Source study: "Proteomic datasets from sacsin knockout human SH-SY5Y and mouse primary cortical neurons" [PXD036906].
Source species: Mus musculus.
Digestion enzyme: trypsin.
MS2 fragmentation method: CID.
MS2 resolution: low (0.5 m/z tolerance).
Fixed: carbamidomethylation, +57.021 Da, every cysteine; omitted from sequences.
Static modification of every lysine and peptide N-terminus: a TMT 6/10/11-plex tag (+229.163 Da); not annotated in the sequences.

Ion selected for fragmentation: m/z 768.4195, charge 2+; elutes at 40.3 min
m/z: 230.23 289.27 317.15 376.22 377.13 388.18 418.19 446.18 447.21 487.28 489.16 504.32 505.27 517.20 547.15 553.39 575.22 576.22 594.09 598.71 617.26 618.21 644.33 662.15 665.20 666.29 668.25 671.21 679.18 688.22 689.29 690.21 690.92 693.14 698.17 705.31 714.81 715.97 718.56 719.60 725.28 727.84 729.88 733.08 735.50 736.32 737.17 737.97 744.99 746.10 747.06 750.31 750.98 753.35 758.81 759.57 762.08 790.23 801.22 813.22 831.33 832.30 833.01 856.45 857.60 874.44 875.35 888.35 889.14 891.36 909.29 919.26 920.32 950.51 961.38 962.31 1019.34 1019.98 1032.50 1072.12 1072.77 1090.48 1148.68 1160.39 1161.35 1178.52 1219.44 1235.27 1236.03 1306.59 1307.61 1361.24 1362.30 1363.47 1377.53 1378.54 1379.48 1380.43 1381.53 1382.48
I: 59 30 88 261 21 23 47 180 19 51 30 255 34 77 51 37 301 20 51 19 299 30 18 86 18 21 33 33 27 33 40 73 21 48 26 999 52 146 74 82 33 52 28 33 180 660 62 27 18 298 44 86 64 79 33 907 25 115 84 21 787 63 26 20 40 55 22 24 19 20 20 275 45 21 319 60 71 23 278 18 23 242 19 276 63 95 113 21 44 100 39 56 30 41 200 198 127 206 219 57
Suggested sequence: SEESQEIQK (0.99)
Modifications: only the fixed ones
Formula: C59[13C]8H112N14[15N]2O24
Precursor mass error: +0.0 ppm
Intensity explained: 44%
From protein: Rho-associated protein kinase 2 (Rock2, P70336)
Protein positions: 439-447
Protein's organism: Mus musculus
Observed mass: 1534.824 Da
Fragment annotation: 317.15 (b1), 376.22 (y1), 377.13 (y1 isotope), 418.19 (a2), 446.18 (b2), 447.21 (b2 isotope), 504.32 (y2), 505.27 (y2 isotope), 547.15 (a3), 575.22 (b3), 576.22 (b3 isotope), 617.26 (y3), 618.21 (y3 isotope), 662.15 (b4), 746.10 (y4), 747.06 (y4 isotope), 759.57 (parent-H2O^2), 790.23 (b5), 856.45 (y5-H2O), 874.44 (y5), 875.35 (y5 isotope), 919.26 (b6), 920.32 (b6 isotope), 961.38 (y6), 962.31 (y6 isotope), 1032.50 (b7), 1090.48 (y7), 1160.39 (b8), 1161.35 (b8 isotope), 1219.44 (y8)